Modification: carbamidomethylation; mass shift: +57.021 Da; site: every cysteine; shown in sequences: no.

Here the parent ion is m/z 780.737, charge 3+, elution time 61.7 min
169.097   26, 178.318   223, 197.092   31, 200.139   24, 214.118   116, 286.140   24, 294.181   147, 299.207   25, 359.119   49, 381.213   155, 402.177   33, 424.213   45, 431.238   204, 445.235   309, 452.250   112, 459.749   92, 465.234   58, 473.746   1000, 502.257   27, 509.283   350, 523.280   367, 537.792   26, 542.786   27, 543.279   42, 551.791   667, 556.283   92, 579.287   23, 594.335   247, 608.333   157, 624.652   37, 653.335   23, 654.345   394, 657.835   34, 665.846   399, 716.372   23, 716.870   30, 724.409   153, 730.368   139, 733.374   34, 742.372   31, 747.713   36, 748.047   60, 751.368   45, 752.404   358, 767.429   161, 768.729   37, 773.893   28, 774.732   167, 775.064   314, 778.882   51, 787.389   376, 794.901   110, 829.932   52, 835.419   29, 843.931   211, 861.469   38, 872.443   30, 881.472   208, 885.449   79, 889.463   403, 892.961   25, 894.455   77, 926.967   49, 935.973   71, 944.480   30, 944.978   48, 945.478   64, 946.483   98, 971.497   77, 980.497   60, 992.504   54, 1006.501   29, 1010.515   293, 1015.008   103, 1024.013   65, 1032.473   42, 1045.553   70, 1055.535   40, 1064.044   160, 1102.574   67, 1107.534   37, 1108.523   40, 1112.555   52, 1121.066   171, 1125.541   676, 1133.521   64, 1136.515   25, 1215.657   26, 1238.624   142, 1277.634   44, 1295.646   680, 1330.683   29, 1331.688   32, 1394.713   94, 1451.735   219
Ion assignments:
473.746: b_9++
1295.646: y_12
1125.541: y_10
551.791: b_11++
889.463: b_8
665.846: b_13++
654.345: y_6
787.389: b_15++
523.280: b_10++
752.404: b_7
775.064: precursor-NH3+++
445.235: b_8++
1010.515: y_9
1451.735: y_14
843.931: b_16++
881.472: y_8
1121.066: y_21++
774.732: precursor-H2O+++
767.429: y_7
1064.044: y_20++
608.333: b_12++
381.213: y_3
724.409: a_7
294.181: y_2
1238.624: y_11
730.368: b_14++
214.118: b_2
452.250: y_4
794.901: y_15++
1015.008: b_20-H2O++
946.483: b_9
1394.713: y_13
556.283: b_5
885.449: b_17-H2O++
971.497: b_19-H2O++
894.455: b_17++
935.973: b_18-H2O++
1045.553: b_10
1102.574: b_11
1024.013: b_20++
945.478: b_18++ 13C
748.047: y_21+++ 13C
980.497: b_19++
465.234: b_9-NH3++
992.504: y_9-H2O
1112.555: y_21-NH3++
778.882: b_15-NH3++
359.119: internal DEN
944.978: b_18++
1277.634: y_12-H2O
543.279: b_11-NH3++
1055.535: y_20-NH3++
1108.523: y_10-NH3
861.469: a_8
1107.534: y_10-H2O
747.713: y_21+++
1331.688: b_13 13C
197.092: b_2-NH3
872.443: b_8-NH3
1330.683: b_13
835.419: b_16-NH3++
542.786: b_11-H2O++
1215.657: b_12
892.961: y_17++
286.140: internal GID
653.335: b_6
Proposed sequence: VNGERPVHGVGIDENITTASFK
Match probability: 0.99
PTMs: none
Chemical formula: C101H162N30O34
Monoisotopic mass: 2339.1870 Da
Explained intensity: 85%
Bond coverage: 18 of 21
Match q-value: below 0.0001

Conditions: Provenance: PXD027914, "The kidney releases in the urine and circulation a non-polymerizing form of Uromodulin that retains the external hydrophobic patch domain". For digestion, trypsin was used. Fragmentation: HCD.